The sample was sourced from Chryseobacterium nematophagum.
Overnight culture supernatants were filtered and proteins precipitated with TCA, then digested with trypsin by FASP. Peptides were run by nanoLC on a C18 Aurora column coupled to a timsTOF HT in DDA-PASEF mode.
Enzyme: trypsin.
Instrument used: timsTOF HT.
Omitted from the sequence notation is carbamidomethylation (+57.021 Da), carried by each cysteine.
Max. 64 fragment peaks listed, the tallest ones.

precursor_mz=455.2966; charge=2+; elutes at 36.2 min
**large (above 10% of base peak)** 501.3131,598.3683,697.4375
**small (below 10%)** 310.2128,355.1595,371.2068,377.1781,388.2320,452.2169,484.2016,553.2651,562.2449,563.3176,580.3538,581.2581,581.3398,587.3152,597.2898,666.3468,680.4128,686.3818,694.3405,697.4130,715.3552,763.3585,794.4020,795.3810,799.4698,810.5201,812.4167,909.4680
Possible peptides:
#1 VIVPIVNR (firm, 99%)
PTMs: none; Molecular formula: C42H76N12O10; Precursor mass error: -2.3 ppm; Source protein: Valine--tRNA ligase (valS, A0A3M7L923); Residues: 244-251; Protein's organism: Chryseobacterium nematophagum; Neutral mass: 908.579 Da
Marked peaks: 388.2320 is y3+ | 501.3131 is y4+ | 598.3683 is y5+ | 697.4375 is y6+ | 810.5201 is y7+ | 371.2068 is y3-NH3+ | 581.3398 is y5-NH3+ | 680.4128 is y6-NH3+ | 310.2128 is internal IVP